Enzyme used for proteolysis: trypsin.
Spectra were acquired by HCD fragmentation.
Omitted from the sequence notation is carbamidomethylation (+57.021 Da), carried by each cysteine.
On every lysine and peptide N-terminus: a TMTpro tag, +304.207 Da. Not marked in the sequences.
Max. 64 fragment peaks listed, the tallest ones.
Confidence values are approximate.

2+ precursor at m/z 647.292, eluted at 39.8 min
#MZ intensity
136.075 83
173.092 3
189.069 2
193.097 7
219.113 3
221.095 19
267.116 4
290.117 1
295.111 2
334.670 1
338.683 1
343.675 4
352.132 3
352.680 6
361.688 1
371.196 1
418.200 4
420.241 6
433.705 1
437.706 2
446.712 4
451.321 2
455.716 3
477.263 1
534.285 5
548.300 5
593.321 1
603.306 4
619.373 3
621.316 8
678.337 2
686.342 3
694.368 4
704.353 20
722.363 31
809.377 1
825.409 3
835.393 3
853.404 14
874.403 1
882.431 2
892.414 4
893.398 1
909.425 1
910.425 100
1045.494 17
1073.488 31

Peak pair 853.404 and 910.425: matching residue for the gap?
The interval measures 57.021 and matches glycine (G), residue mass 57.021.

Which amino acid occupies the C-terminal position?
Alanine, written A.

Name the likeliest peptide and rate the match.
DNSTMGYMA
Match probability: 99%

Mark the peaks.
y2+	221.095
b1+	420.241
b2+	534.285
b3+	621.316
b4+	722.363
b5+	853.404
b6+	910.425
b7+	1073.488
b3-H2O+	603.306
b4-H2O+	704.353
b5-H2O+	835.393
b6-H2O+	892.414
b6-NH3+	893.398
a3+	593.321
a4+	694.368
a5+	825.409
a6+	882.431
a7+	1045.494
internal MG	189.069
internal YM-CO	267.116
internal TMG	290.117
internal YM	295.111
internal MGY	352.132
imm(Y)	136.075

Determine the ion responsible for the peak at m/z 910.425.
The peak at m/z 910.425 belongs to b6+, i.e. the first 6 residues (DNSTMG), charge 1+.